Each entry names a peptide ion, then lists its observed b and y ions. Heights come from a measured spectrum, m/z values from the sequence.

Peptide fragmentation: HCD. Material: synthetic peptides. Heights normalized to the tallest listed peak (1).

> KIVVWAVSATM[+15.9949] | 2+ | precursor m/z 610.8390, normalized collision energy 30
166.053 (1.00) [y1] / 242.186 (0.04) [b2] /
267.101 (1.00) [y2] / 338.138 (0.15) [y3] /
341.255 (0.15) [b3] / 398.758 (0.02) [b7^2] /
425.170 (0.31) [y4] / 440.323 (0.22) [b4] /
442.274 (0.02) [b8^2] / 524.238 (0.11) [y5] /
528.316 (0.01) [b10^2] / 595.276 (0.12) [y6] /
626.402 (0.18) [b5] / 697.440 (0.20) [b6] /
781.355 (0.06) [y7] / 796.508 (0.32) [b7] /
883.540 (0.09) [b8] / 954.577 (0.12) [b9] /
1055.625 (0.11) [b10]

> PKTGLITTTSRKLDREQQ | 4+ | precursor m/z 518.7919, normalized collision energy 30
147.076 (0.17) [y1] / 226.155 (0.13) [b2] /
249.158 (0.03) [b5^2] / 275.135 (0.05) [y2] /
305.700 (0.05) [b6^2] / 327.203 (0.02) [b3] /
356.224 (0.03) [b7^2] / 384.224 (0.02) [b4] /
420.893 (0.02) [y10^3] / 454.576 (0.07) [y11^3] /
488.258 (0.20) [y12^3] / 497.308 (0.22) [b5] /
525.953 (0.03) [y13^3] / 580.313 (0.10) [y9^2] /
582.655 (0.02) [y15^3] / 600.011 (0.03) [b16^3] /
610.392 (0.06) [b6] / 616.338 (0.30) [y16^3] /
630.836 (0.34) [y10^2] / 642.697 (0.04) [b17^3] /
659.036 (0.09) [y17^3] / 675.306 (0.02) [y5] /
681.360 (0.65) [y11^2] / 711.440 (0.02) [b7] /
731.884 (1.00) [y12^2] / 788.426 (0.09) [y13^2] /
844.968 (0.01) [y14^2] / 873.479 (0.02) [y15^2]

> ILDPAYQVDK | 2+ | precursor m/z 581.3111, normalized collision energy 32
147.113 (0.05) [y1] / 227.175 (0.37) [b2] /
262.140 (0.06) [y2] / 342.202 (0.23) [b3] /
361.208 (0.07) [y3] / 410.714 (0.33) [y7^2] /
468.227 (0.05) [y8^2] / 489.267 (0.11) [y4] /
652.330 (0.17) [y5] / 723.367 (0.13) [y6] /
820.420 (1.00) [y7] / 935.447 (0.65) [y8] /
1048.531 (0.14) [y9]

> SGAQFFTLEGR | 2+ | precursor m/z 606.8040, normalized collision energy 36
145.061 (0.34) [b2] / 175.119 (0.11) [y1] /
216.098 (0.32) [b3] / 232.140 (0.37) [y2] /
344.156 (0.16) [b4] / 361.183 (0.17) [y3] /
474.267 (0.21) [y4] / 491.225 (0.05) [b5] /
575.315 (0.56) [y5] / 722.383 (0.97) [y6] /
852.425 (0.04) [b8] / 869.452 (1.00) [y7] /
997.510 (0.15) [y8] / 1068.547 (0.03) [y9]

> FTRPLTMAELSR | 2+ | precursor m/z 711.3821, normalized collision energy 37
175.119 (0.38) [y1] / 249.123 (0.10) [b2] /
262.151 (0.05) [y2] / 375.235 (0.23) [y3] /
405.224 (0.31) [b3] / 424.228 (0.01) [b7^2] /
459.747 (0.05) [b8^2] / 504.278 (0.03) [y4] /
509.273 (0.04) [y9^2] / 524.268 (0.02) [b9^2] /
575.315 (0.09) [y5] / 587.324 (0.06) [y10^2] /
615.361 (0.02) [b5] / 637.848 (0.02) [y11^2] /
706.355 (0.12) [y6] / 716.409 (0.06) [b6] /
807.403 (0.24) [y7] / 847.449 (0.09) [b7] /
918.487 (0.14) [b8] / 920.487 (0.10) [y8] /
1017.540 (1.00) [y9] / 1047.529 (0.42) [b9] /
1160.613 (0.06) [b10] / 1247.645 (0.06) [b11]

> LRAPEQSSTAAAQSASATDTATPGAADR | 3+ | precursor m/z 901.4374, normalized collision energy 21
175.119 (0.03) [y1] / 270.192 (0.02) [b2] /
290.146 (0.03) [y2] / 293.651 (0.02) [y6^2] /
361.183 (0.07) [y3] / 432.220 (0.01) [y4] /
489.242 (0.03) [y5] / 521.270 (0.03) [b10^2] /
538.254 (0.02) [y11^2] / 556.788 (0.08) [b11^2] /
567.325 (0.01) [b5] / 586.294 (1.00) [y6] /
592.307 (0.10) [b12^2] / 617.289 (0.03) [y13^2] /
652.807 (0.02) [y14^2] / 656.336 (0.14) [b13^2] /
687.342 (0.44) [y7] / 695.383 (0.02) [b6] /
696.323 (0.01) [y15^2] / 699.852 (0.16) [b14^2] /
735.371 (0.17) [b15^2] / 758.379 (0.20) [y8] /
760.353 (0.04) [y16^2] / 778.887 (0.16) [b16^2] /
782.416 (0.02) [b7] / 795.871 (0.01) [y17^2] /
814.405 (0.16) [b17^2] / 859.427 (0.19) [y9] /
864.929 (0.17) [b18^2] / 869.448 (0.01) [b8] /
922.443 (0.16) [b19^2] / 970.495 (0.03) [b9] /
972.966 (0.15) [b20^2] / 974.454 (0.26) [y10] /
1008.485 (0.18) [b21^2] / 1041.532 (0.10) [b10] /
1059.009 (0.44) [b22^2] / 1075.501 (0.37) [y11] /
1112.569 (0.08) [b11] / 1146.539 (0.15) [y12] /
1171.565 (0.03) [b25^2] / 1183.607 (0.08) [b12] /
1207.083 (0.02) [b26^2] / 1233.571 (0.26) [y13] /
1304.608 (0.06) [y14] / 1311.665 (0.07) [b13] /
1391.640 (0.08) [y15] / 1398.697 (0.02) [b14] /
1469.734 (0.04) [b15] / 1519.698 (0.02) [y16] /
1556.766 (0.01) [b16] / 1627.803 (0.01) [b17]

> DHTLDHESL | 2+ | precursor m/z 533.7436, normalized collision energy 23
132.102 (0.05) [y1] / 219.134 (0.19) [y2] /
253.093 (0.74) [b2] / 348.177 (0.07) [y3] /
354.141 (0.15) [b3] / 360.159 (0.10) [b6^2] /
424.680 (0.84) [b7^2] / 467.225 (0.11) [b4] /
468.196 (1.00) [b8^2] / 476.230 (0.23) [y8^2] /
485.235 (0.09) [y4] / 582.252 (0.11) [b5] /
600.262 (0.08) [y5] / 713.346 (0.17) [y6] /
719.311 (0.18) [b6] / 814.394 (0.76) [y7] /
848.353 (0.23) [b7] / 935.385 (0.05) [b8]

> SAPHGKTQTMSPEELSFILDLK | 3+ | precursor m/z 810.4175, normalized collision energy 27
147.113 (0.14) [y1] / 159.076 (0.09) [b2] /
260.197 (0.29) [y2] / 375.224 (0.14) [y3] /
393.188 (0.11) [b4] / 404.209 (0.03) [b8^2] /
454.733 (0.11) [b9^2] / 488.308 (0.14) [y4] /
520.253 (0.11) [b10^2] / 563.769 (0.29) [b11^2] /
578.305 (0.06) [b6] / 601.392 (0.14) [y5] /
612.296 (0.09) [b12^2] / 652.361 (1.00) [y11^2] /
676.817 (0.11) [b13^2] / 695.877 (0.23) [y12^2] /
741.338 (0.14) [b14^2] / 748.460 (0.20) [y6] /
797.880 (0.14) [b15^2] / 807.411 (0.06) [b8] /
835.492 (0.49) [y7] / 914.930 (0.06) [b17^2] /
948.576 (0.34) [y8] / 971.472 (0.09) [b18^2] /
1019.032 (0.14) [y18^2] / 1028.014 (0.06) [b19^2] /
1039.499 (0.20) [b10] / 1077.619 (0.31) [y9] /
1085.528 (0.11) [b20^2] / 1087.562 (0.14) [y19^2] /
1126.531 (0.37) [b11] / 1136.088 (0.09) [y20^2] /
1206.662 (0.20) [y10] / 1303.714 (0.94) [y11] /
1390.746 (0.34) [y12]